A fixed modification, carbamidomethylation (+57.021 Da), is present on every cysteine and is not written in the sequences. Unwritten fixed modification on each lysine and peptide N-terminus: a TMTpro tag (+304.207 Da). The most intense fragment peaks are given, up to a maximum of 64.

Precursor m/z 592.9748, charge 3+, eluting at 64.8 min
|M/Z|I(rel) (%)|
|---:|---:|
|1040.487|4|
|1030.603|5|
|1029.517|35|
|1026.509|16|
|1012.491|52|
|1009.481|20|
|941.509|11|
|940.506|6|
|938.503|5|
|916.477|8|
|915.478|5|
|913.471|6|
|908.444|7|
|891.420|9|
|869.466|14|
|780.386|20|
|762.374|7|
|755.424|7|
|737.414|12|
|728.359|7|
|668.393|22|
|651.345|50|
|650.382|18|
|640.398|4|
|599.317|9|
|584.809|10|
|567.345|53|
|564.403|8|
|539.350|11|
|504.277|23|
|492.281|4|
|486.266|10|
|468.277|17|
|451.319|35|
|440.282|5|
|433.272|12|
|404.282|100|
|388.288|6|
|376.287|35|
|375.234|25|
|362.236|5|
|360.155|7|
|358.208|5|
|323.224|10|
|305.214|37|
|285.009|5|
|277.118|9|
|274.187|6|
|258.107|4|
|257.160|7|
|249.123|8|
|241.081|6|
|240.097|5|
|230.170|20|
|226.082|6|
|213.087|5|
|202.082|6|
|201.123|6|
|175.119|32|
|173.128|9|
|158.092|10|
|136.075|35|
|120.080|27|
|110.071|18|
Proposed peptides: {"VYTSNQEFETVR": 0.99}
Theoretical neutral mass: 1775.9015 Da | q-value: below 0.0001 | Protein match: Ubiquitin carboxyl-terminal hydrolase 47 (Usp47, Q8BY87) | Position in protein: 1086-1097 | Organism: Mus musculus
Annotated peaks: 404.282 (b1), 567.345 (b2), 651.345 (y5), 305.214 (intact tag), 136.075 (immonium Y), 376.287 (a1), 175.119 (y1), 120.080 (immonium F), 375.234 (y3), 504.277 (y4), 668.393 (b3), 780.386 (y6), 650.382 (b3-H2O), 869.466 (b5), 737.414 (b4-H2O), 539.350 (a2), 158.092 (y1-NH3), 486.266 (y4-H2O), 891.420 (y7-NH3), 173.128 (int TV-CO), 277.118 (int EF), 249.123 (int EF-CO), 257.160 (y2-NH3), 762.374 (y6-H2O), 908.444 (y7), 755.424 (b4), 274.187 (y2), 201.123 (int TV), 202.082 (int SN), 358.208 (y3-NH3), 240.097 (int QE-H2O), 640.398 (a3), 258.107 (int QE)

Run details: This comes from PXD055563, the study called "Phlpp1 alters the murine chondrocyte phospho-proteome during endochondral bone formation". Sample source (organism): Mus musculus. The sample: material: chondrocytes; extract: total protein (unenriched); fraction: 09. Enzyme used for proteolysis: trypsin. The peptides were measured on Orbitrap Fusion Lumos.